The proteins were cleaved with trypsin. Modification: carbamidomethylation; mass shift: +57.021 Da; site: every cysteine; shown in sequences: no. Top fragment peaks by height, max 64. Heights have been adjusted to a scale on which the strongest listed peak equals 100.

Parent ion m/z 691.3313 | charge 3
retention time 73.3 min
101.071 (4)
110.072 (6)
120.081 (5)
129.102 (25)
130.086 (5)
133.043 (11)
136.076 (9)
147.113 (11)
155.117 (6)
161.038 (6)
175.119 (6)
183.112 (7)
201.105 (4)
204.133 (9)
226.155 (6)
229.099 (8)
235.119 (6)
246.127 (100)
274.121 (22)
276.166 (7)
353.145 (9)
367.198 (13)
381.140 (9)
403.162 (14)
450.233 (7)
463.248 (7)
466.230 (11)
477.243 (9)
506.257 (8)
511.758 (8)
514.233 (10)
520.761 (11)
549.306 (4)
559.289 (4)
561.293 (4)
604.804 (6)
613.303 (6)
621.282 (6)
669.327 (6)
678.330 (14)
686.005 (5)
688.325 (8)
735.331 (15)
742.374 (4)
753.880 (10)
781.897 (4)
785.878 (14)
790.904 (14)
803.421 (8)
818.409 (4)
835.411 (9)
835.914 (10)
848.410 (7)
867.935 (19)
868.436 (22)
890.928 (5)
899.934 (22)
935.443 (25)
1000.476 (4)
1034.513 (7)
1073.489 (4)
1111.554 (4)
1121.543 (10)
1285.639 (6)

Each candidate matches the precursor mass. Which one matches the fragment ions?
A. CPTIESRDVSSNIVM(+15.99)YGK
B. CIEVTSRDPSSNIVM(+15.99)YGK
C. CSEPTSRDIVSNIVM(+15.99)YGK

The answer is B, CIEVTSRDPSSNIVM(+15.99)YGK. The b and y ion matches total 5 for A, 11 for B and 5 for C.

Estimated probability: 99%
Annotation: 246.127 = a2, 129.102 = y1-H2O, 868.436 = y16-CH4SO(2+)+i, 899.934 = y16(2+), 274.121 = b2, 867.935 = y16-CH4SO(2+), 785.878 = y14(2+), 403.162 = b3, 367.198 = y3, 133.043 = a1, 147.113 = y1, 514.233 = y4, 753.880 = y14-CH4SO(2+), 835.914 = y15(2+)+i, 204.133 = y2, 835.411 = y15(2+), 136.076 = Y immonium, 450.233 = y4-CH4SO, 613.303 = y5, 130.086 = y1-NH3, 890.928 = y16-H2O(2+), 549.306 = y5-CH4SO, 1111.554 = y10